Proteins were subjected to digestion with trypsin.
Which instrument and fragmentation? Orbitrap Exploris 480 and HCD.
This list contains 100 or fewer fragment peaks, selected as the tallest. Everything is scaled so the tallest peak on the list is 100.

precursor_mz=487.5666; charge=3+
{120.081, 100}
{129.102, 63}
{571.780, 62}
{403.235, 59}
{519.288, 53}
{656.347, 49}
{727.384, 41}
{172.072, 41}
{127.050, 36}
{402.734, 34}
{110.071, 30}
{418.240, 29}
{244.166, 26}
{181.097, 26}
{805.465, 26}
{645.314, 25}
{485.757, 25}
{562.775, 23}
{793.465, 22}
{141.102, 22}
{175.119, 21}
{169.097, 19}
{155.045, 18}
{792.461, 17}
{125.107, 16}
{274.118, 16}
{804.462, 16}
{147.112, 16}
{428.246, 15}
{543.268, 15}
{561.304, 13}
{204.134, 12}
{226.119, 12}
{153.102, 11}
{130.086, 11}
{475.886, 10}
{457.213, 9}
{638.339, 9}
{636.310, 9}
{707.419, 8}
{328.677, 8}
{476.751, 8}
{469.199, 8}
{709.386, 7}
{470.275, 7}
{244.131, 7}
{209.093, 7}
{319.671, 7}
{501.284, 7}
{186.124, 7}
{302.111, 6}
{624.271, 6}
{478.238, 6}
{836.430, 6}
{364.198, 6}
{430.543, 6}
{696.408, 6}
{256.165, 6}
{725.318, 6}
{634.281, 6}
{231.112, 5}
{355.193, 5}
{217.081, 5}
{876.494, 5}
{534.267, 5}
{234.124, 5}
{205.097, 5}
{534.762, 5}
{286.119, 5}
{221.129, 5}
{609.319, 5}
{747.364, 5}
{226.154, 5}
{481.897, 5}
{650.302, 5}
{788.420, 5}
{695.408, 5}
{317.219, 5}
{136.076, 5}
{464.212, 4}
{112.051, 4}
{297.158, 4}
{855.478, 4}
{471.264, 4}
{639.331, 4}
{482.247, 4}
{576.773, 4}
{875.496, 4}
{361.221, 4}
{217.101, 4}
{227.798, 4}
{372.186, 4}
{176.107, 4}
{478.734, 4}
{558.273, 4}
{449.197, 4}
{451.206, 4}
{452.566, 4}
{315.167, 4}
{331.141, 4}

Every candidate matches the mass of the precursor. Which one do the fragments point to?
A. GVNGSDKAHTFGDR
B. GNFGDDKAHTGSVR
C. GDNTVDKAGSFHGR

B

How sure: secure
Fragment assignments: F immonium (120.081), y11++ (571.780), y5 (519.288), y6 (656.347), y7 (727.384), b2 (172.072), H immonium (110.071), y4 (418.240), y12++ (645.314), y9++ (485.757), y11-H2O++ (562.775), y1 (175.119), b2-NH3 (155.045), y8++ (428.246), y10++ (543.268), y6-H2O (638.339), y12-H2O++ (636.310), y6++ (328.677), y9-H2O++ (476.751), int DK (244.131), y6-H2O++ (319.671), b3-NH3 (302.111), y7++ (364.198), y12+++ (430.543), y7-H2O++ (355.193), y10-H2O++ (534.267), int FG (205.097), y10-NH3++ (534.762), precursor-NH3+++ (481.897), y8 (855.478), y3 (361.221), int DKA (315.167)